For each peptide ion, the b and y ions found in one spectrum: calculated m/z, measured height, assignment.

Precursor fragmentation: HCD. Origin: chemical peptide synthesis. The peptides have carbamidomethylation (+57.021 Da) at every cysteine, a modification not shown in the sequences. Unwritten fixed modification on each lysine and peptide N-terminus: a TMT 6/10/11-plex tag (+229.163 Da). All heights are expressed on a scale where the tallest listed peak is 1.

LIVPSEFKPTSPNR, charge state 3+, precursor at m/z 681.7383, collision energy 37
175.119:0.32 <y1+> | 343.254:0.79 <b1+> | 386.215:0.12 <y3+> | 456.338:0.97 <b2+> | 473.247:0.08 <y4+> | 514.806:0.08 <y7++> | 555.407:0.91 <b3+> | 574.294:0.04 <y5+> | 588.340:0.30 <y8++> | 652.862:0.04 <y9++>
671.347:0.61 <y6+> | 686.934:0.56 <b8++> | 696.378:0.04 <y10++> | 735.460:0.01 <b9++> | 739.492:0.05 <b5+> | 744.904:1.00 <y11++> | 785.984:0.09 <b10++> | 794.438:0.34 <y12++> | 829.500:0.09 <b11++> | 850.980:0.20 <y13++>
868.534:0.12 <b6+> | 935.048:0.15 <b13++> | 1015.603:0.04 <b7+> | 1028.605:0.04 <y7+> | 1175.673:0.06 <y8+> | 1304.716:0.02 <y9+> | 1391.748:0.04 <y10+> | 1488.801:0.36 <y11+> | 1587.869:0.03 <y12+> | 1700.953:0.01 <y13+>

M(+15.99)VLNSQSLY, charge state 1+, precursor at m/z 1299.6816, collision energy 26
377.206:0.20 <b1+> | 476.274:0.25 <b2+> | 589.358:0.38 <b3+> | 703.401:0.39 <b4+> | 790.433:0.26 <b5+> | 824.415:0.02 <y7+> | 918.492:0.57 <b6+> | 923.483:0.07 <y8+> | 1005.524:0.52 <b7+> | 1118.608:1.00 <b8+>

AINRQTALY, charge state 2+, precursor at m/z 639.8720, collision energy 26
182.081:0.08 <y1+> | 295.165:0.11 <y2+> | 301.207:0.11 <b1+> | 342.721:0.08 <b4++> | 406.751:0.06 <b5++> | 414.291:0.07 <b2+> | 457.274:0.10 <b6++> | 492.793:0.32 <b7++> | 528.334:0.06 <b3+> | 549.335:1.00 <b8++>
684.435:0.06 <b4+> | 751.410:0.03 <y6+> | 865.453:0.08 <y7+> | 978.537:0.15 <y8+> | 984.579:0.08 <b7+> | 1097.663:0.03 <b8+>

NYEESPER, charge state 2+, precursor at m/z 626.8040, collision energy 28
175.119:0.69 <y1+> | 344.213:0.19 <b1+> | 401.214:0.08 <y3+> | 488.246:1.00 <y4+> | 507.276:0.09 <b2+> | 617.289:0.37 <y5+> | 636.319:0.36 <b3+> | 765.362:0.81 <b4+> | 852.394:0.38 <b5+> | 909.395:0.20 <y7+>
1078.489:0.35 <b7+>

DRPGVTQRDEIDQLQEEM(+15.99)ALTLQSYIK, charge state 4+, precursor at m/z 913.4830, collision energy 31
345.197:0.02 <b1+> | 376.276:0.71 <y1+> | 434.260:0.04 <y5++> | 489.360:0.69 <y2+> | 490.803:0.02 <y6++> | 537.948:0.04 <b12+++> | 627.841:0.10 <b9++> | 652.423:0.53 <y3+> | 661.015:0.06 <b15+++> | 692.363:0.04 <b10++>
704.029:0.08 <b16+++> | 739.455:1.00 <y4+> | 747.043:0.27 <b17+++> | 796.055:0.49 <b18+++> | 806.418:0.24 <b12++> | 819.734:0.63 <b19+++> | 857.429:0.39 <b20+++> | 867.514:0.69 <y5+> | 870.447:0.12 <b13++> | 891.111:0.33 <b21+++>
899.977:0.04 <y13++> | 926.989:0.08 <b14++> | 928.806:0.10 <b22+++> | 971.492:0.22 <b23+++> | 980.598:0.29 <y6+> | 991.019:0.12 <b15++> | 1000.503:0.12 <b24+++> | 1055.540:0.16 <b16++> | 1081.646:0.35 <y7+> | 1120.061:0.18 <b17++>
1193.579:0.12 <b18++> | 1229.098:0.27 <b19++> | 1285.640:0.18 <b20++> | 1336.163:0.08 <b21++> | 1392.705:0.06 <b22++>